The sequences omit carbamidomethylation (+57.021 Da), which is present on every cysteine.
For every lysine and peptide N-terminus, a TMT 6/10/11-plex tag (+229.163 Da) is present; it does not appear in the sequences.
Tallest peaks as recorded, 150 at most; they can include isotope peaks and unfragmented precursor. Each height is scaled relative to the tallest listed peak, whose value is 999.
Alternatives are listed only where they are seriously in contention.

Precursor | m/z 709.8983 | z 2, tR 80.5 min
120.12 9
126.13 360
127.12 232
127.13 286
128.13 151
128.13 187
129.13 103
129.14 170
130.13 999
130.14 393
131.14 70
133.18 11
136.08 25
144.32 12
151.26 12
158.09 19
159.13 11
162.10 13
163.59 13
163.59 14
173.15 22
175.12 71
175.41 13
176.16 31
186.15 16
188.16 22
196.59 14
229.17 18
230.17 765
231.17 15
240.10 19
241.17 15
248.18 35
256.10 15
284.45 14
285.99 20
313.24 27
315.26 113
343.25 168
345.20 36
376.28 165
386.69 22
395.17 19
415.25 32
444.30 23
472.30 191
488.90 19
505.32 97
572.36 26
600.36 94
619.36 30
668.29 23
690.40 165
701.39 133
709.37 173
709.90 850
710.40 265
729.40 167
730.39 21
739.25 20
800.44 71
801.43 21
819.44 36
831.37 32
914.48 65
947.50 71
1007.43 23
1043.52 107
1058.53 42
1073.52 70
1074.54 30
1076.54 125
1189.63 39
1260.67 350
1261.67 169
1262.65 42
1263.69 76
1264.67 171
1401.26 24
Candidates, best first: {"IEQEANEK": "very high"}
Elemental formula: C55[13C]8H105N13[15N]2O21; Calculated mass: 1417.7819 Da; Mass error: +0.1 ppm; Cleavages seen: 7 of 7; Precursor neutral mass: 1417.782 Da; Specificity: one end was not made by the enzyme; Order not fixed by the main ion series: none
Assignments: 130.13 is reporter ion | 709.90 is parent^2+ | 230.17 is tag ion | 130.14 is reporter ion | 126.13 is reporter ion | 127.13 is reporter ion | 710.40 is parent^2+ isotope | 127.12 is reporter ion | 472.30 is b2 | 128.13 is reporter ion | 129.14 is reporter ion | 343.25 is b1 | 729.40 is b4 | 690.40 is y4 | 376.28 is y1 | 128.13 is reporter ion | 1076.54 is y7 | 315.26 is a1 | 1043.52 is b7 | 129.13 is reporter ion | 505.32 is y2 | 600.36 is b3 | 800.44 is b5 | 947.50 is y6 | 131.14 is reporter ion | 914.48 is b6 | 1058.53 is y7-H2O | 819.44 is y5 | 619.36 is y3 | 572.36 is a3 | 444.30 is a2 | 801.43 is b5 isotope | 231.17 is tag ion isotope

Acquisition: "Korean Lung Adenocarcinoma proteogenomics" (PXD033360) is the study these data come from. Taxon: Homo sapiens. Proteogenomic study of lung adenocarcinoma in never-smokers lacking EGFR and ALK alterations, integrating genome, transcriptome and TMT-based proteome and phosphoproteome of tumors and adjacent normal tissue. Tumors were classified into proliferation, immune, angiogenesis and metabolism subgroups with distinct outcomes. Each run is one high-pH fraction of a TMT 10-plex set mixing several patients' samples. Conditions of this sample: material: lung tissue; clinical group: never-smoker lung adenocarcinoma without EGFR or ALK alteration; extract: tryptic peptides, high-pH reversed-phase fraction, global proteome; fraction: 12. Digestion protease: trypsin. The instrument in this experiment was Q Exactive; ions were fragmented by HCD.